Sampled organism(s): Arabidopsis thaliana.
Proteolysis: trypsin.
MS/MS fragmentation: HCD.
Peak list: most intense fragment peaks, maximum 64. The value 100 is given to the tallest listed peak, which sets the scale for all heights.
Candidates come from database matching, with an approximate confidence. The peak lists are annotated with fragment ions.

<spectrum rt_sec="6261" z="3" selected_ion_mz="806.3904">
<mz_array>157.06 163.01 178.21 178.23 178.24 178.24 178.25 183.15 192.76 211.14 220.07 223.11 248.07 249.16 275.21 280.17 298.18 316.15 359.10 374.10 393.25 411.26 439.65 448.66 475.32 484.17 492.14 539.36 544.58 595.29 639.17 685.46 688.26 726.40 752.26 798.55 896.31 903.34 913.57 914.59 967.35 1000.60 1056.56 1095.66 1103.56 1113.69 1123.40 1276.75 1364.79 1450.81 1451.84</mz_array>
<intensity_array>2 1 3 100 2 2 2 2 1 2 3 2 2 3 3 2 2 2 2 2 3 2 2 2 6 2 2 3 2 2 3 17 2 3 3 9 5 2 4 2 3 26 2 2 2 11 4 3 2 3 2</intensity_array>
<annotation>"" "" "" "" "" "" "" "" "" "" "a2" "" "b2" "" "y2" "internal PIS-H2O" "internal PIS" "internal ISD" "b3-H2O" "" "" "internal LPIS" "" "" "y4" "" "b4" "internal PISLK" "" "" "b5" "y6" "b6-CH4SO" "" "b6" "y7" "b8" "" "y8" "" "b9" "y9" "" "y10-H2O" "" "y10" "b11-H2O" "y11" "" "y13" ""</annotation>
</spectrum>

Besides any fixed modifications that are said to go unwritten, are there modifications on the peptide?
Yes. Modification(s): carbamidomethylation on C1 and oxidation on M5.

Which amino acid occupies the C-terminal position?
It is lysine (K).

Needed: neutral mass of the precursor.
2416.149 Da, obtained as 3 × (m/z − 1.00728).

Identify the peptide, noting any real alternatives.
C(+57.02)SEDM(+15.99)LSGASSYISDLPISLKK - very high